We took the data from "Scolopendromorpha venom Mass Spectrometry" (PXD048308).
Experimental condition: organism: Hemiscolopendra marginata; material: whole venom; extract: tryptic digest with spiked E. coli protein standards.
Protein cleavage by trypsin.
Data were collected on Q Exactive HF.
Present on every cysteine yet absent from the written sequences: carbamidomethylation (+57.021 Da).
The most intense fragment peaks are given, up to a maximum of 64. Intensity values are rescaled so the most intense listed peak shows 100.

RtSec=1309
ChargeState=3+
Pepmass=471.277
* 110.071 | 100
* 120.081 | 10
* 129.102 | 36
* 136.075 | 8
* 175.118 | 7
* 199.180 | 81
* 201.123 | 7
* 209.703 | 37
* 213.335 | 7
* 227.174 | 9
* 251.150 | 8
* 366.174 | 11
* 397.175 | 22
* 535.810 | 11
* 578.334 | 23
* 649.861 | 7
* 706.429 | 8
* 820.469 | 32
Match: LLDLHNKFRQK
Certainty: low
Other possibilities: ILDIHNKFRQK (low)
The I/L forms fit the peaks equally well.
Neutral mass: 1410.809 Da
Peak identities, assuming the first: 578.334 = y_4 | 706.429 = y_5 | 820.469 = y_6 | 535.810 = y_8++ | 649.861 = y_10++ | 227.174 = b_2 | 129.102 = y_1-H2O | 199.180 = a_2 | 251.150 = int(LH) | 366.174 = int(DLH) | 110.071 = imm(H) | 120.081 = imm(F)